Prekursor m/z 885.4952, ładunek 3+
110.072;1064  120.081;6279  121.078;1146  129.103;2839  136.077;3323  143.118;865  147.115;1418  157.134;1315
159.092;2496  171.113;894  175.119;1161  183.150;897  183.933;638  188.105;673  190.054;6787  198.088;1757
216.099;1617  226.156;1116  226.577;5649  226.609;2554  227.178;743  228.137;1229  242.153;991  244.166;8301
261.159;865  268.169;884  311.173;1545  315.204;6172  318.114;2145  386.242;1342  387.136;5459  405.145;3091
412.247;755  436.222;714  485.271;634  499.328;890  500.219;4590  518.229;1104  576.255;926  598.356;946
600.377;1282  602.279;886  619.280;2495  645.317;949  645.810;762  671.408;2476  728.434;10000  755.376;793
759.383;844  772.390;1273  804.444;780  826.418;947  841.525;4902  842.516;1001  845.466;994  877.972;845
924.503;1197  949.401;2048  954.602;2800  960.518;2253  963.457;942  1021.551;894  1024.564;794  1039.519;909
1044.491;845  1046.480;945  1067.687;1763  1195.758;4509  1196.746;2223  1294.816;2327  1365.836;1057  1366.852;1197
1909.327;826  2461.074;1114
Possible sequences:
1. [+42.0106]-M[+15.9949]QSLTSNEVAGLAVGALLLGATIAAPK [0.99]
Modified residues: acetylation on the N-terminus and oxidation on M1; Molecular formula: C116H200N30O38S; Bonds covered: 20 of 26; Source protein: Uncharacterized protein (AXX17_At5g15360, A0A178UH48); Residues: 1-27; Species: Arabidopsis thaliana
Annotated peaks: 147.115 = y1, 244.166 = y2, 315.204 = y3, 386.242 = y4, 499.328 = y5, 600.377 = y6, 671.408 = y7, 728.434 = y8, 841.525 = y9, 954.602 = y10, 1067.687 = y11, 1195.758 = y13, 1294.816 = y14, 1365.836 = y15, 190.054 = b1, 318.114 = b2, 405.145 = b3, 518.229 = b4, 619.280 = b5, 949.401 = b8, 129.103 = y1-H2O, 226.156 = y2-H2O, 387.136 = b3-H2O, 500.219 = b4-H2O, 143.118 = VA-CO internal, 171.113 = VA internal, 188.105 = QS-CO internal, 198.088 = QS-H2O internal, 216.099 = QS internal, 227.178 = LL internal, 228.137 = VAG internal, 242.153 = AGL internal

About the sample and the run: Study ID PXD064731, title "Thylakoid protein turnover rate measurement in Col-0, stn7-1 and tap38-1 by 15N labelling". In terms of species, the sample is from Arabidopsis thaliana. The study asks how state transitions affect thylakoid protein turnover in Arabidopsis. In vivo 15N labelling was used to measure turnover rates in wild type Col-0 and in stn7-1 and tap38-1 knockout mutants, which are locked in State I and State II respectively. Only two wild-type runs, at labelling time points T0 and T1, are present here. Experimental condition: strain: Col-0; genotype: wild type; treatment: 15N metabolic labelling. Protease: trypsin. Spectra were recorded on Orbitrap Exploris 240 using HCD fragmentation.